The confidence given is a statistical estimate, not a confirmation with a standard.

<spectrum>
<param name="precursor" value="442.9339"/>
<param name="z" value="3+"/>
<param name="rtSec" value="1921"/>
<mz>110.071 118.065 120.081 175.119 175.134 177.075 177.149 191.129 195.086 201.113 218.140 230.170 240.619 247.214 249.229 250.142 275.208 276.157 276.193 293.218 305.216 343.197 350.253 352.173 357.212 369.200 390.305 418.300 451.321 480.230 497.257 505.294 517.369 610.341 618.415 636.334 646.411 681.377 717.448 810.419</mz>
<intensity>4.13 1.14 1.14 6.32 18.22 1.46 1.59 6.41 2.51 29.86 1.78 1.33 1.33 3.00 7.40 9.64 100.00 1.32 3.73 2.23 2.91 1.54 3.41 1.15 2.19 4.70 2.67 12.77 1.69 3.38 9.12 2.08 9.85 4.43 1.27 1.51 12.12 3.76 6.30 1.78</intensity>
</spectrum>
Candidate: (tmtpro)-LVEALQGHR (confidence 0.99)
Calculated mass: 1325.7740 Da
Precursor error: +4.4 ppm
Cleavages seen: 7 of 8
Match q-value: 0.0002
Protein's organism: Homo sapiens
Explained peaks: y_1 +R at 175.12, y_3 +GH at 369.20, y_4 +Q at 497.26, y_5 +L at 610.34, y_6 +A at 681.38, y_7 +E at 810.42, b_1 +(tmtpro)-L at 418.30, b_2 +V at 517.37, b_3 +E at 646.41, b_4 +A at 717.45, y_3-NH3 at 352.17, y_4-NH3 at 480.23, y_4-NH3^2 at 240.62, a_1 at 390.31, a_3 at 618.42, imm(H) at 110.07, intact tag at 305.22

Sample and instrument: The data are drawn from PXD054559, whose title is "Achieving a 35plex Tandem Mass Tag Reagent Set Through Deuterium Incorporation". This sample is of Homo sapiens origin. Recorded for this sample: material: cells. Protease for the digest: trypsin. Fragmentation | HCD.